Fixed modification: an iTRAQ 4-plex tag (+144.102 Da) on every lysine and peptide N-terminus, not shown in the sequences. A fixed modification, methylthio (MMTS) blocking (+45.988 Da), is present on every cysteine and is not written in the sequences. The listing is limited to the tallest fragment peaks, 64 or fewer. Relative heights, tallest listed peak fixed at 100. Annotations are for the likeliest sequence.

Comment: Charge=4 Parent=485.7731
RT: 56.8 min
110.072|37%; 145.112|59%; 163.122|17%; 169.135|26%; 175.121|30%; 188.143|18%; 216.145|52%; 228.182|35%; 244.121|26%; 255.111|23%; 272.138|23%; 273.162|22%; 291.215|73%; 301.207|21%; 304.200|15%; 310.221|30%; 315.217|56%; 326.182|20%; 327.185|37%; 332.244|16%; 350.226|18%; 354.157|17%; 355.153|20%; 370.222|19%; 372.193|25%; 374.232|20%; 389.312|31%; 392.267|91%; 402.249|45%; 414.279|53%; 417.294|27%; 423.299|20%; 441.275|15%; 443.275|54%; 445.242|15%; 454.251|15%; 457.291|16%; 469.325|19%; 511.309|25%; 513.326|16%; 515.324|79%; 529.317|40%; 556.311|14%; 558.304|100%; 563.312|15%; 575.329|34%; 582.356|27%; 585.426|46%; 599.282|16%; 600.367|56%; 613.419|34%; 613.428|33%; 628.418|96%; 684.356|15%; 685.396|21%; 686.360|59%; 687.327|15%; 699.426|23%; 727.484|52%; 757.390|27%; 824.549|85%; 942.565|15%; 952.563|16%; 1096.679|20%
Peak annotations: 110.072 [imm. H], 216.145 [b1], 291.215 [y1], 315.217 [b2], 392.267 [y2], 443.275 [b3], 511.309 [y3-H2O], 529.317 [y3], 558.304 [b4], 582.356 [y4-H2O], 600.367 [y4], 686.360 [b5], 699.426 [y5], 757.390 [b6], 942.565 [y8]
Assignment: AVQDQALQSGVVAHTK
Estimated confidence: confident
Chemical formula: C78[13C]6H142N24[15N]2O26
Mass error: -5.0 ppm
Bond coverage: 12 of 15
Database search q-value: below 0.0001
Source protein: Universal stress protein (DN052_03885, A0A2W1KID1)
Position in protein: 65-80
Organism: Acidithiobacillus ferrooxidans
Measured neutral mass: 1939.063 Da

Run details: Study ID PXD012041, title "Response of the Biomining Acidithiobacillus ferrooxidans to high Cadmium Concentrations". Sample species: Acidithiobacillus ferrooxidans ATCC 53993. The peptides come from proteins digested with trypsin. MS/MS acquired on TripleTOF 5600.